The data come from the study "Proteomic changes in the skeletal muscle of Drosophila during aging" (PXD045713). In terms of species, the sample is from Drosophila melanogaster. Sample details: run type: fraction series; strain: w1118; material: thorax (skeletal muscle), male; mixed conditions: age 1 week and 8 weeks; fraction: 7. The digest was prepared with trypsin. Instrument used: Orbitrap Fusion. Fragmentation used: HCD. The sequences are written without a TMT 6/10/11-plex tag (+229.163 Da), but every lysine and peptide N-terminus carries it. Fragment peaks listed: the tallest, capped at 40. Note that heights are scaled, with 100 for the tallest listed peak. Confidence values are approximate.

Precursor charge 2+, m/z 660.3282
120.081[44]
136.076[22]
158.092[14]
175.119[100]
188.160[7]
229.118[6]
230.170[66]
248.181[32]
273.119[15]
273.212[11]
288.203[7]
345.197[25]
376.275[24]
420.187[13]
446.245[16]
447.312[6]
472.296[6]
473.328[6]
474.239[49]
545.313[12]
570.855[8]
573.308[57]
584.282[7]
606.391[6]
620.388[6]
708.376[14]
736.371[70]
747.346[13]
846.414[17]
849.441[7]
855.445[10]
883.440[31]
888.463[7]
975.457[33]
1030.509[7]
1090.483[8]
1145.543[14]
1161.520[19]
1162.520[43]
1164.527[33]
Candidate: DEVYFFDR, probability 99%
Mods: only the fixed ones
Molecular formula: C59[13C]4H87N12[15N]O18
Theoretical neutral mass: 1318.6397 Da
Precursor error: +1.7 ppm
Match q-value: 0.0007
Protein: mRNA-capping enzyme (mRNA-cap, Q9VY44)
Position in protein: 343-350
Taxon: Drosophila melanogaster
Observed mass: 1318.642 Da
Order not shown by the fragments: none
Labelled peaks: 175.119 (y1) | 736.371 (b4) | 230.170 (cleaved tag) | 573.308 (b3) | 474.239 (b2) | 120.081 (imm F) | 975.457 (y7) | 883.440 (b5) | 345.197 (b1) | 136.076 (imm Y) | 846.414 (y6) | 446.245 (a2) | 273.119 (y2-NH3) | 708.376 (a4) | 158.092 (y1-NH3) | 1145.543 (b7) | 747.346 (y5) | 420.187 (y3-NH3) | 545.313 (a3) | 855.445 (a5) | 584.282 (y4) | 1030.509 (b6) | 229.118 (EV internal)